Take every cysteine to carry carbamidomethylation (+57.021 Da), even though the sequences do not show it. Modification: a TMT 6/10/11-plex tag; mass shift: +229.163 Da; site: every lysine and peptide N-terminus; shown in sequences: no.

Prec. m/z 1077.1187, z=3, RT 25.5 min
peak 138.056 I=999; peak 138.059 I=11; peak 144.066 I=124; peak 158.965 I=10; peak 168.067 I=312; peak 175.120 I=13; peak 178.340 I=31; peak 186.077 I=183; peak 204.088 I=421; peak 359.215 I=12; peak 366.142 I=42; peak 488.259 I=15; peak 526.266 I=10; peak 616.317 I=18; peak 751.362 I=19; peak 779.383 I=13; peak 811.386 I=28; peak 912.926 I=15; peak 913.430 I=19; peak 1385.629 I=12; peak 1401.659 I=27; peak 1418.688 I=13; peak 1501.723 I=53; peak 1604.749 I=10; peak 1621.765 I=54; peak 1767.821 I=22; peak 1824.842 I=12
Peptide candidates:
- EEQYN[Glycan:HexNAc5Hex4Fuc1]STYR with an M+1 precursor, 0.90
Chemical formula: C128[13C]4H207N20[15N]O71
Calculated mass: 3227.3337 Da
Stretches of unproven order: S6-Y8
Peak assignments: 138.06 oxonium HexNAc fragment; 144.07 oxonium HexNAc fragment; 168.07 oxonium HexNAc-2H2O; 175.12 y1+; 186.08 oxonium HexNAc-H2O; 204.09 oxonium HexNAc; 359.22 b1+; 366.14 oxonium HexHexNAc; 488.26 b2+; 526.27 y4+; 616.32 b3+; 779.38 b4+; 811.39 Y1++; 912.93 Y2++; 913.43 y7-H2O+; 1418.69 Y0+; 1621.77 Y1+; 1767.82 Y1+Fuc+; 1824.84 Y2+

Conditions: Species in the dataset: Homo sapiens and Rattus norvegicus. Cleavage enzyme: trypsin. Note that the data were acquired on Orbitrap Fusion Lumos with HCD fragmentation.